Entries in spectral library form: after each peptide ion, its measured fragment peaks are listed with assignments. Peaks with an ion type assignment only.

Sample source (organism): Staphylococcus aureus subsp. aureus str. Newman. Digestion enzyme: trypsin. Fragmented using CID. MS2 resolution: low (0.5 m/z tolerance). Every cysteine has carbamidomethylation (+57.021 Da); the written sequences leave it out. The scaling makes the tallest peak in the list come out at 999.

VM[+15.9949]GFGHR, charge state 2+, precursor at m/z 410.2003
    [573.29,999] <y5>
    [360.54,523] <y6(2+)>
    [401.03,473] <precursor-18(2+)>
    [369.25,206] <y3>
    [574.36,157] <y5+i>
    [247.05,86] <b2>
    [516.34,85] <y4>
    [720.30,66] <y6>
    [645.31,63] <b6>
    [175.14,62] <y1>
    [508.30,50] <b5>
    [304.07,48] <b3>
    [370.22,47] <y3+i>
Estimated confidence: almost certain